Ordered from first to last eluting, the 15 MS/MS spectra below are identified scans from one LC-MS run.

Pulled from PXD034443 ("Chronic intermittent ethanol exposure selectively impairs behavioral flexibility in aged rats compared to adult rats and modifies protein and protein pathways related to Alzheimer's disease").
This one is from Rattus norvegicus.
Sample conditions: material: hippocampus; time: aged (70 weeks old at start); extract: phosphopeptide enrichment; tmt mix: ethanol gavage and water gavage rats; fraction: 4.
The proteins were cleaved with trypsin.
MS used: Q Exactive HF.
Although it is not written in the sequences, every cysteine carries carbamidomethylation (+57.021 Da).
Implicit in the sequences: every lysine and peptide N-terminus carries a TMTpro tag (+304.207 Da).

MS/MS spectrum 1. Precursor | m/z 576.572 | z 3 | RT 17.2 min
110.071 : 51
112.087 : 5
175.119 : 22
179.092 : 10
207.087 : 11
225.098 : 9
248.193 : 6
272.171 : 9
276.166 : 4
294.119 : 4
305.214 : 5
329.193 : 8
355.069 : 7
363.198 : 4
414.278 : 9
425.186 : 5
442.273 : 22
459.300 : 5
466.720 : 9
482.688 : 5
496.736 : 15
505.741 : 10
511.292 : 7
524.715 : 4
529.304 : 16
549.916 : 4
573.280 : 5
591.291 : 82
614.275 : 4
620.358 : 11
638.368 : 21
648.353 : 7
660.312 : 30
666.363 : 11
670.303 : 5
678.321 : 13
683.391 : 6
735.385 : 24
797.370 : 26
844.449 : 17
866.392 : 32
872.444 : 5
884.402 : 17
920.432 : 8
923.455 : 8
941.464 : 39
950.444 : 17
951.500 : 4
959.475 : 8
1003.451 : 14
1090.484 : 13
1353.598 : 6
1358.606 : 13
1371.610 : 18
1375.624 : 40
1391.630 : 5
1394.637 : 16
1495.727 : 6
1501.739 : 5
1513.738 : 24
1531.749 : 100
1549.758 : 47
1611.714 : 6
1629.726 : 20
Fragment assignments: 110.071: H immonium, 112.087: R-NH3 immonium, 175.119: y1, 276.166: y2, 305.214: tag ion, 363.198: y3, 414.278: a1, 442.273: b1, 482.688: y8-H3PO4++, 511.292: b2-H2O, 529.304: b2, 573.280: y5-H2O, 591.291: y5, 638.368: a3, 648.353: b3-H2O, 660.312: y6-H3PO4, 666.363: b3, 735.385: b4-H3PO4, 797.370: y7-H3PO4, 872.444: b5-H3PO4
Potential peptides: {"HSHS[Phospho]HS[Phospho]PMSTR": "very strong, 98%"}
Matched intensity: 36% | Protein's organism: Rattus norvegicus | Residues whose order the peaks leave open: S4-S6, P7-M8

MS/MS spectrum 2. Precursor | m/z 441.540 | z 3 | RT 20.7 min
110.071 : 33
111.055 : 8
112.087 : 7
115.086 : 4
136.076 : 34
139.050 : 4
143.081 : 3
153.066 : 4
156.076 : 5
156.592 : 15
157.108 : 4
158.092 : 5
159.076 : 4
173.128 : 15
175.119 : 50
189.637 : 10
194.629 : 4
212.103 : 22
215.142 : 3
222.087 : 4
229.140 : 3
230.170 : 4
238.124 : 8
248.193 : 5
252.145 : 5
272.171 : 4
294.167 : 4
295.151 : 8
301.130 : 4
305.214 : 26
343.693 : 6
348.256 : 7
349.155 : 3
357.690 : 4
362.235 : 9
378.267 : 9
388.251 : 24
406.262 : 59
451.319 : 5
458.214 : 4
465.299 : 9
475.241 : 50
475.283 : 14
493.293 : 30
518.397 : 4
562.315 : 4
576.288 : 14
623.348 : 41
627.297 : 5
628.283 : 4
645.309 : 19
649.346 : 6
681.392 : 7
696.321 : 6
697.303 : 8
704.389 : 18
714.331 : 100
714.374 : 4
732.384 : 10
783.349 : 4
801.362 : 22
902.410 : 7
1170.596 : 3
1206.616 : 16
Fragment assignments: 110.071: H immonium, 112.087: R-NH3 immonium, 136.076: Y immonium, 156.592: y2++, 157.108: y1-H2O, 158.092: y1-NH3, 175.119: y1, 238.124: y3++, 294.167: y2-H2O, 295.151: y2-NH3, 301.130: internal YH, 305.214: tag ion, 378.267: a1, 406.262: b1, 458.214: y3-NH3, 465.299: a2, 475.241: y3, 475.283: b2-H2O, 493.293: b2, 562.315: b3-H2O, 576.288: y4, 645.309: y5-H3PO4, 649.346: b4-H3PO4
Potential peptides: {"TSSS[Phospho]TYHR": "strong, 85%", "TSS[Phospho]STYHR": "very weak, 15%"}
Matched intensity: 49% | Protein's organism: Rattus norvegicus | Residues whose order the peaks leave open: S3-S4

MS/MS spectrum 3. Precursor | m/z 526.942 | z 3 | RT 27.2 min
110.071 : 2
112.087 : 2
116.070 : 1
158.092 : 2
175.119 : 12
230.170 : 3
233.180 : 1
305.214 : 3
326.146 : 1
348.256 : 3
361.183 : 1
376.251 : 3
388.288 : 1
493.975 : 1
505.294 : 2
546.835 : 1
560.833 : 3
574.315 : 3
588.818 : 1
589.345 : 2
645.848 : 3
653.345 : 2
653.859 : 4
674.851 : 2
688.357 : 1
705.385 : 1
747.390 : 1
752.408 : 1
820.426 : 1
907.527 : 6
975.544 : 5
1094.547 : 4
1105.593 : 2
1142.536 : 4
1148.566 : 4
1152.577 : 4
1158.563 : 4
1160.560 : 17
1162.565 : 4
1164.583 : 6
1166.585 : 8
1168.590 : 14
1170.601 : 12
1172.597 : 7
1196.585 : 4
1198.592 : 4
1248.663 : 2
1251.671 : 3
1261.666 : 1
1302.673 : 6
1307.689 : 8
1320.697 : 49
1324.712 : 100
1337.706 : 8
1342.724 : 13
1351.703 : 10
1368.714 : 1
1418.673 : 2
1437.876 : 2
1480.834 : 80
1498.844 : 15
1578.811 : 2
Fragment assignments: 112.087: R-NH3 immonium, 158.092: y1-NH3, 175.119: y1, 305.214: tag ion, 348.256: a1, 361.183: y3, 376.251: b1, 505.294: b2, 560.833: b6-H3PO4++, 574.315: b3-H3PO4, 589.345: b7-H3PO4++, 653.859: b8-H3PO4++, 688.357: b5-H3PO4, 907.527: y6, 1105.593: y8-H3PO4, 1578.811: prec
Potential peptides: {"AES[Phospho]GGKGER": "strong, 90%"}
Matched intensity: 10% | Protein's organism: Rattus norvegicus | Residues whose order the peaks leave open: G4-K6, G7-E8

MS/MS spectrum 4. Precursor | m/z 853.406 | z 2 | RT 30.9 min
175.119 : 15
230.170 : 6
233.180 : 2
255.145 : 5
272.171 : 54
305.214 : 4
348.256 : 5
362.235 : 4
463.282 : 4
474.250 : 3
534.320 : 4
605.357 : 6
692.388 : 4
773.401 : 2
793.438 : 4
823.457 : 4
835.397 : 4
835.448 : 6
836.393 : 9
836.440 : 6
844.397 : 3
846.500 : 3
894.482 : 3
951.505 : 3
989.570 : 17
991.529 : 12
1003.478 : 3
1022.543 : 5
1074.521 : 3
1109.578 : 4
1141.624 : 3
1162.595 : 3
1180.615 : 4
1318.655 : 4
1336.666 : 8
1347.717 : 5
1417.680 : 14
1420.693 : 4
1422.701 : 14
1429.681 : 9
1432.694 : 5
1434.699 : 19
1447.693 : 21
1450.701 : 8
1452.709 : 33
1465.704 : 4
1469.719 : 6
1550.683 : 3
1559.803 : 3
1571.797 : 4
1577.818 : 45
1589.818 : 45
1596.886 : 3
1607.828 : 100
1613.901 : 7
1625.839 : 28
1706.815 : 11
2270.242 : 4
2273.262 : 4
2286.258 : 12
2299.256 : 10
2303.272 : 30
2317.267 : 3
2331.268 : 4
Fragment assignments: 175.119: y1, 255.145: y2-NH3, 272.171: y2, 305.214: tag ion, 362.235: b1, 463.282: b2, 534.320: b3, 605.357: b4, 692.388: b5, 793.438: b6, 844.397: prec-H2O++, 894.482: b7, 951.505: b8, 1003.478: y11-H3PO4, 1022.543: b9, 1074.521: y12-H3PO4, 1109.578: b10, 1162.595: b11-H2O, 1180.615: b11, 1336.666: b13-H3PO4
Potential peptides: {"GTAASTTGASASS[Phospho]PR": "strong, 95%"}
Matched intensity: 21% | Residues whose order the peaks leave open: S12-S13

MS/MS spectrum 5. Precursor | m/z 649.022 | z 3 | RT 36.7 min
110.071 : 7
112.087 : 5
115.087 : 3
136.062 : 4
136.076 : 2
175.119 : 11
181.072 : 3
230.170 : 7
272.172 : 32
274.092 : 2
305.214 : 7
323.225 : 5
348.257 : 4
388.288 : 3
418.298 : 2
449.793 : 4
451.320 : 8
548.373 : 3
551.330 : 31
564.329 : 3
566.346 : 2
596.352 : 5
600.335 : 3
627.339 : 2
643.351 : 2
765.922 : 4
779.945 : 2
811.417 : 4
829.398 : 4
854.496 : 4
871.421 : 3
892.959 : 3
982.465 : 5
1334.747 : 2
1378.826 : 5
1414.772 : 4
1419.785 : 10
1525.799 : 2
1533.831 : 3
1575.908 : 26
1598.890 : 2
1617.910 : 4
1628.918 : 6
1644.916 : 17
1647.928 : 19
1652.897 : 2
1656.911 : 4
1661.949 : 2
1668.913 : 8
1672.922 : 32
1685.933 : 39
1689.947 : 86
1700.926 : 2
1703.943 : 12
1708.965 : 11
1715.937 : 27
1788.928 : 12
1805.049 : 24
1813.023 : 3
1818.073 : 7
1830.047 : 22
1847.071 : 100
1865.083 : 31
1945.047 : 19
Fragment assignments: 112.087: R-NH3 immonium, 175.119: y1, 272.172: y2, 305.214: tag ion, 418.298: b1, 643.351: prec-NH3+++, 811.417: y7-H3PO4, 1378.826: b7, 1575.908: b9-H3PO4, 1945.047: prec
Potential peptides: {"LKGEGERQS[Phospho]PR": "strong, 90%"}
Matched intensity: 15% | Protein's organism: Rattus norvegicus | Residues whose order the peaks leave open: K2-R7, Q8-S9

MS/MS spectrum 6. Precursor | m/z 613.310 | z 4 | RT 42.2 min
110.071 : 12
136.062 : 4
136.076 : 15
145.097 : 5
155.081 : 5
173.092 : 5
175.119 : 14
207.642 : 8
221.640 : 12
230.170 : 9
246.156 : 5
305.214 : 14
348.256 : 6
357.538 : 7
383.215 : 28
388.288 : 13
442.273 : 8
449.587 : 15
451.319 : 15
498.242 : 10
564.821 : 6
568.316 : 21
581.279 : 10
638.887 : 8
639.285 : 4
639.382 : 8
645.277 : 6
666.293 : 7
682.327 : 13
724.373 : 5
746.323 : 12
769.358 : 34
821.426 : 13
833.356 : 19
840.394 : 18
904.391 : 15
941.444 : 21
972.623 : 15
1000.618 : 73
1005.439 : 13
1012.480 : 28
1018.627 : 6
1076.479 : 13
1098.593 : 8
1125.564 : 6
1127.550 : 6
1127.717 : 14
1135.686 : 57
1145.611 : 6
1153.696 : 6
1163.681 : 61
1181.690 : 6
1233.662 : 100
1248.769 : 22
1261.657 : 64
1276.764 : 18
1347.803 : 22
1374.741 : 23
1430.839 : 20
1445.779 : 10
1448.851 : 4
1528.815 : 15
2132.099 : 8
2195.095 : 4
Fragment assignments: 110.071: H immonium, 136.076: Y immonium, 145.097: internal AT-CO, 155.081: internal AT-H2O, 173.092: internal AT, 175.119: y1, 221.640: b1++, 246.156: y2, 305.214: tag ion, 383.215: y3, 442.273: b1, 498.242: y4, 568.316: b3-H3PO4, 581.279: y5-CH4SO, 638.887: b6-H3PO4++, 645.277: y5, 666.293: b3, 682.327: y6-CH4SO, 746.323: y6, 769.358: y7-CH4SO, 833.356: y7, 840.394: y8-CH4SO, 904.391: y8, 941.444: y9-CH4SO, 1000.618: b4-H3PO4, 1005.439: y9, 1012.480: y10-CH4SO, 1076.479: y10, 1098.593: b4, 1125.564: y11-CH4SO, 1163.681: b5-H3PO4, 1233.662: a5, 1261.657: b5, 1276.764: b6-H3PO4, 1347.803: b7-H3PO4, 1374.741: b6, 1445.779: b7, 1448.851: b8-H3PO4, 1528.815: b8-H2O
Potential peptides: {"HGS[Phospho]KYLATASTM[Oxidation]DHAR": "very strong, 99%"}
Matched intensity: 73% | Protein's organism: Rattus norvegicus | Residues whose order the peaks leave open: G2-S3

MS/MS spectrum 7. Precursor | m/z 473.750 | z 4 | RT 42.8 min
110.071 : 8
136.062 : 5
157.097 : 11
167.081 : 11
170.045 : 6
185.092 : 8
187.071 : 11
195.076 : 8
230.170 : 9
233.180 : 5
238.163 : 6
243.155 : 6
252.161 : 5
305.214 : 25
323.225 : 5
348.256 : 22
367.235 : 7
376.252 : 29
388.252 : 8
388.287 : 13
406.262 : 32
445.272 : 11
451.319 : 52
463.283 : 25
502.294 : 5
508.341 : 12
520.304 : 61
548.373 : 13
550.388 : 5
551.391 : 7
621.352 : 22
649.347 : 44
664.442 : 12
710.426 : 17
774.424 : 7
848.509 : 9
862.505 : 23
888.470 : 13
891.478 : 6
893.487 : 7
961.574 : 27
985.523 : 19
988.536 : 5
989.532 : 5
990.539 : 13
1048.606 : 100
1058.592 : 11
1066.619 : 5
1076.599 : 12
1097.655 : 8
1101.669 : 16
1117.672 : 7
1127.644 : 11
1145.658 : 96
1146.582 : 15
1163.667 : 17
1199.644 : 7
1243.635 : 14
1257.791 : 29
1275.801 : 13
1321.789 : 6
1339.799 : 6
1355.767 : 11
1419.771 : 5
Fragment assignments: 157.097: internal PS-CO, 167.081: internal PS-H2O, 185.092: internal PS, 187.071: internal GE, 305.214: tag ion, 348.256: a1, 367.235: y4-H3PO4++, 376.252: b1, 445.272: b2-H2O, 451.319: y1, 463.283: b2, 502.294: b3-H2O, 520.304: b3, 621.352: a4, 649.347: b4, 664.442: y3, 862.505: y5-H3PO4, 961.574: y6-H3PO4, 1048.606: y7-H3PO4, 1145.658: y8-H3PO4, 1146.582: y7, 1243.635: y8
Potential peptides: {"ASGEPSVES[Phospho]GRK": "very strong, 99%"}
Matched intensity: 60% | Protein's organism: Rattus norvegicus | Residues whose order the peaks leave open: S6-S9, G10-R11

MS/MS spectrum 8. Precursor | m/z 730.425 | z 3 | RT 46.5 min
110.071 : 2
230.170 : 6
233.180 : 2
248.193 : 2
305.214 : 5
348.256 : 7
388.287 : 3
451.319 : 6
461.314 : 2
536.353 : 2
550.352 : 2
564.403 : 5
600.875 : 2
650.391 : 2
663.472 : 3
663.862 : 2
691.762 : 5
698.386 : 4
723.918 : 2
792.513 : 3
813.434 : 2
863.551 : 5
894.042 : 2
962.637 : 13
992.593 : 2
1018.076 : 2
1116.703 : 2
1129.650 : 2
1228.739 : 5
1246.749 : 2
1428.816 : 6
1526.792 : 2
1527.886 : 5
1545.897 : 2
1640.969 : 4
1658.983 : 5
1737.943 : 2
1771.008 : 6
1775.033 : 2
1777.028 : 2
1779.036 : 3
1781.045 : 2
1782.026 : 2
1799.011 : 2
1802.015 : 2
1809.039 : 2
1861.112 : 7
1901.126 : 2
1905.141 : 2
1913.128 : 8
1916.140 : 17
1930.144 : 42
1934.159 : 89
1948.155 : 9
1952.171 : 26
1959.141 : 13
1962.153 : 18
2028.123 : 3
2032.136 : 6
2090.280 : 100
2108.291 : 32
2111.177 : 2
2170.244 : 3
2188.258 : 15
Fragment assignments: 110.071: H immonium, 305.214: tag ion, 451.319: y1, 461.314: b1, 550.352: b4-H3PO4++, 564.403: y2, 650.391: b6-H3PO4++, 663.472: y3, 663.862: b5++, 792.513: y4, 813.434: b8++, 863.551: y5, 962.637: b3-H3PO4, 992.593: y6, 1129.650: y7, 1228.739: b5-H3PO4, 1428.816: b7-H3PO4, 1526.792: b7, 1527.886: b8-H3PO4, 1640.969: b9-H3PO4
Potential peptides: {"RKS[Phospho]HEAEVLK": "strong, 90%"}
Matched intensity: 14% | Residues whose order the peaks leave open: K2-S3

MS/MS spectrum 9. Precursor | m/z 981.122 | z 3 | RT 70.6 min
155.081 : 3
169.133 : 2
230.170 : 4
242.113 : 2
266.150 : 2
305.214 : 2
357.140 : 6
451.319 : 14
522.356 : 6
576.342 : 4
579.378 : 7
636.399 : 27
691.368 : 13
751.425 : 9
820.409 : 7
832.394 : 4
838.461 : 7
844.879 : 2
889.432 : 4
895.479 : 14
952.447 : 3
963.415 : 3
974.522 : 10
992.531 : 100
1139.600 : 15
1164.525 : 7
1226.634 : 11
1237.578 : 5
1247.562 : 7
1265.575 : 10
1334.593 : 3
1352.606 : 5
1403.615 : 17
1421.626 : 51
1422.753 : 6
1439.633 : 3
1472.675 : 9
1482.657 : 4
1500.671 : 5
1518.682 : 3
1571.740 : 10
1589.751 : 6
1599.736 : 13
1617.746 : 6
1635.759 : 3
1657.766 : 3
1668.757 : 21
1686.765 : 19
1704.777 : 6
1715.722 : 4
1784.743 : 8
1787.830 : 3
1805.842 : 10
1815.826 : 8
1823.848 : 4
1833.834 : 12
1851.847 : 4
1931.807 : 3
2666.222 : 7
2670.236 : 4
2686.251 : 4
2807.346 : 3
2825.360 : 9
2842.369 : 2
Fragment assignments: 155.081: internal PG, 242.113: internal PGS, 305.214: tag ion, 357.140: internal PGSD, 451.319: y1, 522.356: y2, 576.342: b2, 579.378: y3, 636.399: y4, 691.368: b3, 751.425: y5, 820.409: b4, 838.461: y6, 895.479: y7, 963.415: b5-NH3, 974.522: y8-H2O, 992.531: y8, 1139.600: y9, 1164.525: b7, 1226.634: y10, 1237.578: a8, 1247.562: b8-H2O, 1265.575: b8, 1334.593: b9-H2O, 1352.606: b9, 1421.626: b10-H3PO4, 1422.753: y12, 1518.682: b11-H3PO4, 1571.740: y13-H2O, 1589.751: y13, 1617.746: b12-H3PO4, 1704.777: b13-H3PO4, 1715.722: b12, 1784.743: b13-H2O, 1851.847: b14-H3PO4, 1931.807: b14-H2O
Potential peptides: {"RDDECPSTSS[Phospho]PVSFPGSDGGAK": "very strong, 98%"}
Matched intensity: 69% | Residues whose order the peaks leave open: R1-D2, C5-S7, P11-V12

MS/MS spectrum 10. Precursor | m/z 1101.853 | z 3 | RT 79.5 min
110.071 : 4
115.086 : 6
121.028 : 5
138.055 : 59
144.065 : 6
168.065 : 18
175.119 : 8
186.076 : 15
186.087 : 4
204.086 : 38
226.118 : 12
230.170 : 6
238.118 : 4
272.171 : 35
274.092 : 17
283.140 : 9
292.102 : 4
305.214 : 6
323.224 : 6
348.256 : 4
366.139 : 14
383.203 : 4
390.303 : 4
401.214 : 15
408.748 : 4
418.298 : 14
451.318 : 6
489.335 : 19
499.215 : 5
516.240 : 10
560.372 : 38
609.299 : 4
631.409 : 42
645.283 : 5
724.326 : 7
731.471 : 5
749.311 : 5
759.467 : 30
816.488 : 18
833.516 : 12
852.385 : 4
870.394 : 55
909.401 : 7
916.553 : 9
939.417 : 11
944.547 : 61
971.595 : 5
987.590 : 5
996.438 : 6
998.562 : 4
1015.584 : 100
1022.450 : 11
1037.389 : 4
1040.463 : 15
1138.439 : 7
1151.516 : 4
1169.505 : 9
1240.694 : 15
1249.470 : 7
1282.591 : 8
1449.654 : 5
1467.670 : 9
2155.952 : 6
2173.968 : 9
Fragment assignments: 175.119: y1, 186.087: internal QG, 226.118: internal PQ, 272.171: y2, 283.140: internal PQG, 305.214: tag ion, 383.203: y3-H2O, 390.303: a1, 401.214: y3, 418.298: b1, 489.335: b2, 499.215: y4-NH3, 516.240: y4, 560.372: b3, 609.299: internal PQGPTQ, 631.409: b4, 645.283: y5, 731.471: a5, 759.467: b5, 816.488: b6, 852.385: y7-H2O, 870.394: y7, 916.553: a7, 939.417: y8-H3PO4, 944.547: b7, 987.590: a8, 998.562: b8-NH3, 1015.584: b8, 1037.389: y8, 1040.463: y9-H3PO4, 1138.439: y9, 1169.505: y10-H3PO4, 1240.694: b10, 1249.470: y10-H2O, 1282.591: y11-H3PO4, 1467.670: y14-H3PO4
Potential peptides: {"LAAAQGQAPQGPTQDGGALETS[Phospho]PQEDEPR": "very strong, 99%"}
Matched intensity: 67% | Protein's organism: Rattus norvegicus | Residues whose order the peaks leave open: P9-Q10, G11-E20, P23-Q24

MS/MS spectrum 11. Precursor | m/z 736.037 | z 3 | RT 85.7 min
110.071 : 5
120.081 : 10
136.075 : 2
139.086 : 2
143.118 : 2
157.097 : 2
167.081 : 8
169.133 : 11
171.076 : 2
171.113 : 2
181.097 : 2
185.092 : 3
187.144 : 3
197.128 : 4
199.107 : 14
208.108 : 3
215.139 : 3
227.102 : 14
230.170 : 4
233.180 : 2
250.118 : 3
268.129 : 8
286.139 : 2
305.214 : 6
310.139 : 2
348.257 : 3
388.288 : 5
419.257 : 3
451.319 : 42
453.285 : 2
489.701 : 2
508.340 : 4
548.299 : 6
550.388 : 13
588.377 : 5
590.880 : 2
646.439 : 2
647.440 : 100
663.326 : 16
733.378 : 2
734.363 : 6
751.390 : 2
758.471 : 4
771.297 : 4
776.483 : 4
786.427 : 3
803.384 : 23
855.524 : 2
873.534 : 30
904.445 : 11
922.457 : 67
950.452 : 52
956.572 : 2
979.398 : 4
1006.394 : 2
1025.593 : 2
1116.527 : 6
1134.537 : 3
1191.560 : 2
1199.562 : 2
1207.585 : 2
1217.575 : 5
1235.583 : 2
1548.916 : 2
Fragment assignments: 120.081: F immonium, 157.097: internal PS-CO, 167.081: internal PS-H2O, 169.133: internal PV-CO, 171.113: internal TP-CO, 181.097: internal TP-H2O, 185.092: internal PS, 197.128: internal PV, 199.107: internal TP, 227.102: internal PE, 268.129: internal PST-H2O, 286.139: internal PST, 305.214: tag ion, 419.257: b1, 451.319: y1, 548.299: b2, 550.388: y2, 647.440: y3, 663.326: b3, 734.363: b4, 758.471: y4-H2O, 776.483: y4, 803.384: b5-H3PO4, 855.524: y5-H2O, 873.534: y5, 950.452: b6-H3PO4, 956.572: y6-H2O, 1134.537: b8-H3PO4, 1235.583: b9-H3PO4
Potential peptides: {"NEDAS[Phospho]FPSTPEPVK": "strong, 85%", "NEDASFPST[Phospho]PEPVK": "very weak, 10%"}
Matched intensity: 69% | Protein's organism: Rattus norvegicus | Residues whose order the peaks leave open: S5-T9

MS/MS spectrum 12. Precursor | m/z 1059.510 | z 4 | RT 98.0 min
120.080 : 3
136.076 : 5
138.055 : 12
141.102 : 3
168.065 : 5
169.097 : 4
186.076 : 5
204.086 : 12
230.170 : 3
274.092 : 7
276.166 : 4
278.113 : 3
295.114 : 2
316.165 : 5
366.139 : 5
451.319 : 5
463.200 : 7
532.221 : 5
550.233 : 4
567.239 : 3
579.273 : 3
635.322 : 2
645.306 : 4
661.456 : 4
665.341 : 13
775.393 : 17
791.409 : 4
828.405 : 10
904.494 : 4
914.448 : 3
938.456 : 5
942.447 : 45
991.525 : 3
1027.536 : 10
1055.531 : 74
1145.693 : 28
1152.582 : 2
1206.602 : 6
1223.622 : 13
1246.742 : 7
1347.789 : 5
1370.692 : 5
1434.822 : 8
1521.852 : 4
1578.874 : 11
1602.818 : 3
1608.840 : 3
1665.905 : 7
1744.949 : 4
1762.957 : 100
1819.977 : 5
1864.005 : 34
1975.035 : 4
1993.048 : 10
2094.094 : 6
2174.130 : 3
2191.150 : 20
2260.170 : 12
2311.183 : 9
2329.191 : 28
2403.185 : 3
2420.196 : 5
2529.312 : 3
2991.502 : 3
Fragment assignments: 120.080: F immonium, 136.076: Y immonium, 141.102: internal PA-CO, 169.097: internal PA, 278.113: internal YN, 316.165: internal PAF, 451.319: y1, 463.200: internal PAFM[Oxidation], 550.233: internal PAFM[Oxidation]S, 661.456: y3, 665.341: b4, 828.405: b5, 914.448: a6, 942.447: b6, 1027.536: a7, 1055.531: b7, 1145.693: y8, 1152.582: b8, 1206.602: b9-NH3, 1223.622: b9, 1246.742: y9, 1347.789: y10, 1370.692: b10, 1434.822: y11, 1521.852: y12, 1578.874: y13, 1665.905: y14, 1744.949: y15-H2O, 1762.957: y15, 1864.005: y16, 1975.035: y17-H2O, 1993.048: y17, 2094.094: y18, 2174.130: y19-NH3, 2191.150: y19, 2260.170: y20-H3PO4, 2420.196: y21-H3PO4
Potential peptides: {"SGSEYNLPAFM[Oxidation]SLCS[Phospho]PTETPSGSSTTPSSGRPLK": "strong, 90%", "SGSEYNLPAFM[Oxidation]S[Phospho]LCSPTETPSGSSTTPSSGRPLK": "very weak, 10%"}
Matched intensity: 75% | Protein's organism: Rattus norvegicus | Residues whose order the peaks leave open: S1-E4, M11-S15, P27-R31, P32-L33

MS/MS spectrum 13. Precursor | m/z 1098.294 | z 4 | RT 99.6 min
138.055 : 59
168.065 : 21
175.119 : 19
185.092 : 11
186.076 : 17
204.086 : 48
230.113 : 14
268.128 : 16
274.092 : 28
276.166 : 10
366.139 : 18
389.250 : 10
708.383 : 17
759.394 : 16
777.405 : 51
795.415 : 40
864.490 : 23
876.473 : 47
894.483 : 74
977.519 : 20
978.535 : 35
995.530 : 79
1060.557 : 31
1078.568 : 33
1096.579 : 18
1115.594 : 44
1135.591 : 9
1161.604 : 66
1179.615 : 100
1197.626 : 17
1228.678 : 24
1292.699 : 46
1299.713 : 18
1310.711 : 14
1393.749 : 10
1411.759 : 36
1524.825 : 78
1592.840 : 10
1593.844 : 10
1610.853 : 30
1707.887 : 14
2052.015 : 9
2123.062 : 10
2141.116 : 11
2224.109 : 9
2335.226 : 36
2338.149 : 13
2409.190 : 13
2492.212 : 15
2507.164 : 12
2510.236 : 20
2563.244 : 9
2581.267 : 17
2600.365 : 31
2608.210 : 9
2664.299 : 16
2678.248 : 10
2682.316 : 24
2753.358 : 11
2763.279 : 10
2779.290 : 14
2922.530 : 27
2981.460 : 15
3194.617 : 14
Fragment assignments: 175.119: y1, 230.113: internal TQ, 276.166: y2, 389.250: y3, 708.383: b4, 777.405: b5-H2O, 795.415: b5, 864.490: y7, 876.473: b6-H2O, 894.483: b6, 977.519: b7-H2O, 978.535: y8, 995.530: b7, 1078.568: b8-H2O, 1096.579: b8, 1115.594: y9, 1179.615: b9-H2O, 1197.626: b9, 1228.678: y10, 1292.699: b10-H2O, 1299.713: y11, 1310.711: b10, 1393.749: b11-H2O, 1411.759: b11, 1524.825: y13, 1592.840: b13-H2O, 1593.844: b13-H2O isotope, 1610.853: b13, 1707.887: y15-H3PO4, 2123.062: y19-H3PO4, 2224.109: b20-NH3, 2338.149: b21-NH3, 2409.190: y22-H3PO4, 2507.164: y22, 2510.236: y23-H3PO4, 2581.267: y24-H3PO4, 2608.210: y23, 2682.316: b24-NH3, 2753.358: y26-H3PO4, 2763.279: y25-NH3
Potential peptides: {"TNTSSVTTTITQATATANTANTENS[Phospho]PQALHNSQFLLTR": "very strong, 99%"}
Matched intensity: 67% | Residues whose order the peaks leave open: T1-S4, Q12-A13, T14-A15, A17-S25, P26-Q27, S32-L35

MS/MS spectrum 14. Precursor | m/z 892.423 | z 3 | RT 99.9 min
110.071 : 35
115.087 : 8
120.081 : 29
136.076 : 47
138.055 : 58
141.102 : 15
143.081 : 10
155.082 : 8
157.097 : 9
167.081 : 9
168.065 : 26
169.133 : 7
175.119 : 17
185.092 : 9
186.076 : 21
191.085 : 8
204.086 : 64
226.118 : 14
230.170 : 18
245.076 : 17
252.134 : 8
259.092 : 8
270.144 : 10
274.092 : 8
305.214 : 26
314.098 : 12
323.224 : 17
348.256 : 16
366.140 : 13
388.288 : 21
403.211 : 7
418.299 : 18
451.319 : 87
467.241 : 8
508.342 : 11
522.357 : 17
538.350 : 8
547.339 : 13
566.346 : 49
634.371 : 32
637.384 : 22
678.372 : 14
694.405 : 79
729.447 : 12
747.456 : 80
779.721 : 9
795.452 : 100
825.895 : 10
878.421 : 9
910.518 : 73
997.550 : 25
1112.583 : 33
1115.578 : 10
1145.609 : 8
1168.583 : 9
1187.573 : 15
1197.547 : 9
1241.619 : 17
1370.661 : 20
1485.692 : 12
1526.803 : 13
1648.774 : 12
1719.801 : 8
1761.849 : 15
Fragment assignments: 136.076: Y immonium, 245.076: internal DE, 259.092: internal EE, 305.214: tag ion, 418.299: b1, 451.319: y1, 547.339: b2, 566.346: y2, 634.371: b3, 637.384: y3, 694.405: y4, 729.447: b4-H2O, 747.456: b4, 795.452: y5, 910.518: b5, 997.550: b6, 1112.583: b7, 1241.619: b8, 1370.661: b9, 1485.692: b10
Potential peptides: {"LESLYSDEEDES[Phospho]VTGADK": "very strong, 99%"}
Matched intensity: 54% | Protein's organism: Rattus norvegicus | Residues whose order the peaks leave open: E11-V13

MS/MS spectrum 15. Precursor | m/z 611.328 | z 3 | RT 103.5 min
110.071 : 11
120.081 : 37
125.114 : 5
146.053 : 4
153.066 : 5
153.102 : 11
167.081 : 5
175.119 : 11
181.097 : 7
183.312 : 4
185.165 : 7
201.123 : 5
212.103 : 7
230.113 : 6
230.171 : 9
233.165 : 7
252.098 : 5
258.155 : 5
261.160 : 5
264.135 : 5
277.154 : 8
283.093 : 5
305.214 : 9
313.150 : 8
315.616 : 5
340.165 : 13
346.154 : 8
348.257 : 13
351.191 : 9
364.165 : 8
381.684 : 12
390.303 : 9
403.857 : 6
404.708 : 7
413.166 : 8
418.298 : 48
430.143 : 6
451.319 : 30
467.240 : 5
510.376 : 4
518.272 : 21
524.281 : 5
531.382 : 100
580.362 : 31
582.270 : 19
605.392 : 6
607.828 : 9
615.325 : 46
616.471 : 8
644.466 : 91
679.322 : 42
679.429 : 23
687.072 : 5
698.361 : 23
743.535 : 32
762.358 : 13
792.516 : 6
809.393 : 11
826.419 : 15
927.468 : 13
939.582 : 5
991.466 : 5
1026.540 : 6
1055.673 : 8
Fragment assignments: 153.066: y2-NH3++, 175.119: y1, 201.123: internal VT, 212.103: internal TQ-H2O, 230.113: internal TQ, 258.155: y2-CH4SO, 305.214: tag ion, 340.165: y5++, 381.684: y6-H3PO4++, 390.303: a1, 418.298: b1, 518.272: y4-CH4SO, 531.382: b2, 582.270: y4, 615.325: y5-CH4SO, 616.471: a3, 644.466: b3, 679.322: y5, 743.535: b4, 762.358: y6-H3PO4, 991.466: y8-H3PO4, 1055.673: b7-H3PO4
Potential peptides: {"ILIVTQT[Phospho]PPYM[Oxidation]R": "very strong, 98%"}
Matched intensity: 56% | Residues whose order the peaks leave open: T5-T7, P9-M11